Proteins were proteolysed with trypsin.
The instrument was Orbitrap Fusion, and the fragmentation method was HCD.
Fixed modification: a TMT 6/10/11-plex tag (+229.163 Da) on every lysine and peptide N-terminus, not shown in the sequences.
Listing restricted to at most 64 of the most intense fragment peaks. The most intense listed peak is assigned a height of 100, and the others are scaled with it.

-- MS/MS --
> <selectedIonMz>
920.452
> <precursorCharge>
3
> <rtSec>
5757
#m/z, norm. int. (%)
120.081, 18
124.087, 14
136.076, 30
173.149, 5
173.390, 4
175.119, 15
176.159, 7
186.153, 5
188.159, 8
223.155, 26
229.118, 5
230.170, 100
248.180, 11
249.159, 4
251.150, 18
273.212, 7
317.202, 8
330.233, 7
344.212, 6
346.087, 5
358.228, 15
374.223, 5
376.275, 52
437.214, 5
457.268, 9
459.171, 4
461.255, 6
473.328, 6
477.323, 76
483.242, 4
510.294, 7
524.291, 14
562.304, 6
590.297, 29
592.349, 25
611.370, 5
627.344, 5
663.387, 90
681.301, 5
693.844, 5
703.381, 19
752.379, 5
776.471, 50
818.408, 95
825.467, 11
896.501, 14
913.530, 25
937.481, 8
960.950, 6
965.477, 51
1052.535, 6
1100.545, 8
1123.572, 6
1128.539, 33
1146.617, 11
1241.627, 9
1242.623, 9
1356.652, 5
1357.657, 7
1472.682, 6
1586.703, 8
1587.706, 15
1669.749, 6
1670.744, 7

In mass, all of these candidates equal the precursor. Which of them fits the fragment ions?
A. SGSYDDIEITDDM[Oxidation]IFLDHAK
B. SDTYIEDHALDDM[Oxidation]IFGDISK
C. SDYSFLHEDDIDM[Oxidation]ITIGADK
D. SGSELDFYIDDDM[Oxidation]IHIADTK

D fits best.

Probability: 99%
Fragment matches:
120.081 imm F
136.076 imm Y
223.155 int(IH-28)
229.118 int(LD)
230.170 whole tag
251.150 int(IH)
317.202 b1
346.087 int(DDD)
374.223 b2
376.275 y1
437.214 int(HIAD)
457.268 y6(2+)
459.171 int(IDDD)
461.255 b3
477.323 y2
562.304 a4
590.297 b4
592.349 y3
663.387 y4
693.844 y10-17(2+)
703.381 b5
776.471 y5
818.408 b6
896.501 y6-17
913.530 y6
937.481 a7
965.477 b7
1100.545 a8
1128.539 b8
1241.627 b9
1242.623 b9 13C
1356.652 b10
1357.657 b10 13C
1586.703 b12
1587.706 b12 13C
1669.749 b13-64
1670.744 b13-64 13C